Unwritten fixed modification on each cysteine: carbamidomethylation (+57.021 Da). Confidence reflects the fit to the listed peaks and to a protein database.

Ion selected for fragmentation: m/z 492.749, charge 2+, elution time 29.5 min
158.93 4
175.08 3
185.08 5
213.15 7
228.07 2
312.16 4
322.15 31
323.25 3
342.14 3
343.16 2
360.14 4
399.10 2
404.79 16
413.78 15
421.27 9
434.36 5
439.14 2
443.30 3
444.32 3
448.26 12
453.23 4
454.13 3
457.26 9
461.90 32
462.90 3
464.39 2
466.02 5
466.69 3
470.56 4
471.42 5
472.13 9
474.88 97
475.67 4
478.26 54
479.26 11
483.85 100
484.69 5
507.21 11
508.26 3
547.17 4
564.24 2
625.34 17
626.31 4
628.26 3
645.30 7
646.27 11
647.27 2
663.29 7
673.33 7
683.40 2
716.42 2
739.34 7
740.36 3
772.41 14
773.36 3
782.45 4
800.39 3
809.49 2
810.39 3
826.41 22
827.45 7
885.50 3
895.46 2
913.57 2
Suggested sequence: GTSNFGVFR - confident
PTMs: none
Molecular formula: C44H65N13O13
Monoisotopic mass: 983.4825 Da
Matched intensity: 56%
From protein: Probable biotin-dependent acyl-coenzyme A carboxylase beta2 subunit (accD2, O86318)
Observed mass: 983.483 Da
Fragment annotation:
483.85  prec-H2O++
478.26  y4+
322.15  y2+
826.41  y7+
625.34  y5+
404.79  y7-H2O++
413.78  y7++
479.26  y4+ 13C
507.21  b5+
646.27  b7-NH3+
421.27  y3+
663.29  b7+
739.34  y6+
827.45  y7+ 13C
645.30  b7-H2O+
547.17  b6-NH3+
626.31  y5+ 13C
360.14  b4+
342.14  b4-H2O+
810.39  b8+
175.08  y1+
740.36  y6+ 13C
508.26  b5+ 13C
228.07  b3-H2O+
564.24  b6+
647.27  b7-NH3+ 13C

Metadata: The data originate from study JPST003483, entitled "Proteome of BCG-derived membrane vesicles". In terms of species, the sample is from Mycobacterium tuberculosis variant bovis BCG. Recorded for this sample: strain: BCG; material: membrane vesicles; extract: SDS-PAGE in-gel tryptic digest. Digest: trypsin. MS used: LTQ Orbitrap Velos Pro. Fragment m/z values are accurate only to about 0.5.